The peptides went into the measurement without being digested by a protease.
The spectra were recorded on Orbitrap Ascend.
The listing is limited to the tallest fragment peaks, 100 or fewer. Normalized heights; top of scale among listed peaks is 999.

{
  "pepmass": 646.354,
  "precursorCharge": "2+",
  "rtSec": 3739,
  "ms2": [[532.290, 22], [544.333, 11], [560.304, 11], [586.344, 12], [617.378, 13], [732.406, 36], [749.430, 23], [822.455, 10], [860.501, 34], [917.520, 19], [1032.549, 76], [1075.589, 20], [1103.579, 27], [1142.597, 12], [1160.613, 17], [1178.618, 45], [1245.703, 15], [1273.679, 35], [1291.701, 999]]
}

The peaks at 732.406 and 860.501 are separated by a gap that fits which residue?
The gap is 128.095, which matches lysine (K), residue mass 128.095.

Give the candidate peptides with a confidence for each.
REFVLSKGDAGL
Confidence: 0.99

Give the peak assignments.
560.30 (y6), 532.29 (b4), 732.41 (b6), 860.50 (b7), 917.52 (b8), 1032.55 (b9), 1103.58 (b10), 1160.61 (b11), 1142.60 (b11-H2O), 1075.59 (a10), 1291.70 (parent)

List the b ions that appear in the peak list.
b4, b6, b7, b8, b9, b10 and b11.

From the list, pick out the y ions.
y6.

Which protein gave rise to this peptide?
Indoleamine 2,3-dioxygenase 1 (IDO1, P14902), residues 317 to 328.

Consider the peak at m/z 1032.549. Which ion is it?
That peak, m/z 1032.549, is b9: the first 9 residues (REFVLSKGD), charge 1+.